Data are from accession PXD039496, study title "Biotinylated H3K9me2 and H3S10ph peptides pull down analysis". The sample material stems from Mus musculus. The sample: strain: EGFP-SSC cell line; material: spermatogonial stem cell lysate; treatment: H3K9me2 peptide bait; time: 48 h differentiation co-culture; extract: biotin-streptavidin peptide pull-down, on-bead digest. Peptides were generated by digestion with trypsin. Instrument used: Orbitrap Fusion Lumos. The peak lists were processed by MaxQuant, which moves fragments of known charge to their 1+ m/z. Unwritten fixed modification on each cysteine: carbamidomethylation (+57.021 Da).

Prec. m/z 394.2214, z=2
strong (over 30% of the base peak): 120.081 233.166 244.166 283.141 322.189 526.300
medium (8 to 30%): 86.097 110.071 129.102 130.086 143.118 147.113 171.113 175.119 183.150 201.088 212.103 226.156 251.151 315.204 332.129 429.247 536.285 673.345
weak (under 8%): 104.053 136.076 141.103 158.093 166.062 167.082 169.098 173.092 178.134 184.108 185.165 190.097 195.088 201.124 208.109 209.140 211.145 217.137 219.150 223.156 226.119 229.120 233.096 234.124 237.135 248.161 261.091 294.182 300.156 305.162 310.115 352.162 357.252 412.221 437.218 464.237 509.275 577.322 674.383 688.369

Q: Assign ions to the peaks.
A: y(1) +K = 147.113 | y(2) +P = 244.166 | y(3) +I = 357.252 | y(6) +AEM = 688.369 | b(2) +VA = 171.113 | b(3) +E = 300.156 | y(1)-H2O = 129.102 | y(1)-NH3 = 130.086 | y(2)-H2O = 226.156 | a(2) = 143.118 | internal AEM = 332.129 | immonium L/I = 86.097 | immonium M = 104.053

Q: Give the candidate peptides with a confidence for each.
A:
* VAEMIPK 0.99

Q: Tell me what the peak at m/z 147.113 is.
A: It is y(1) at m/z 147.113: the last residue (K), charge 1+.

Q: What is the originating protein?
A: Signal recognition particle 19 kDa protein (Srp19, Q9D7A6), residues 108 to 114 (not unique: other genes encoding it, 1).